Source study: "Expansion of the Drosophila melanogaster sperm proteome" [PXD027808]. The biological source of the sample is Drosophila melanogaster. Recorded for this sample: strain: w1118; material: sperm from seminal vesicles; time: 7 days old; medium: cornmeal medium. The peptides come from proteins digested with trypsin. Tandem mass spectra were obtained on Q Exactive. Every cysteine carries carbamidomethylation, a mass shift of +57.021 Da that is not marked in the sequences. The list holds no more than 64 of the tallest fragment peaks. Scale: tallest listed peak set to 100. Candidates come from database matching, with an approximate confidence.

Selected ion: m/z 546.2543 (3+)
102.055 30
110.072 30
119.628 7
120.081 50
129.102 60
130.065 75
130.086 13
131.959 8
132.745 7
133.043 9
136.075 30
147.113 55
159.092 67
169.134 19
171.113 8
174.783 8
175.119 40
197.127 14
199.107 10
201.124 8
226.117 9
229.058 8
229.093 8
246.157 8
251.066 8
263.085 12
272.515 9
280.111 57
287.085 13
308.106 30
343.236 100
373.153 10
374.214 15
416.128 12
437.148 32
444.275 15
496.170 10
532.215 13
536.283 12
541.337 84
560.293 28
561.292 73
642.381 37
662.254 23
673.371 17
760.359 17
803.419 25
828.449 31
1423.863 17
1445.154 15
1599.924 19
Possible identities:
#1 CFEPAGM[+15.9949]WTPTPVK (99%)
PTMs: oxidation on M7 | Molecular formula: C74H109N17O21S2 | Mass error: -0.9 ppm | Intensity explained: 58% | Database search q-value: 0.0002 | Protein match: MIP05510p (CG12973, Q9VP43) | Neutral mass: 1635.741 Da
Interpreted peaks: 102.055 -> imm E; 120.081 -> imm F; 129.102 -> y1-18; 130.086 -> y1-17; 133.043 -> a1; 147.113 -> y1; 159.092 -> imm W; 169.134 -> internal-PV-28; 171.113 -> internal-TP-28; 197.127 -> internal-PV; 199.107 -> internal-TP; 226.117 -> internal-PAG; 280.111 -> a2; 308.106 -> b2; 343.236 -> y3; 373.153 -> internal-PAGM[+15.9949]; 437.148 -> b3; 444.275 -> y4; 541.337 -> y5; 642.381 -> y6; 662.254 -> b6; 828.449 -> y7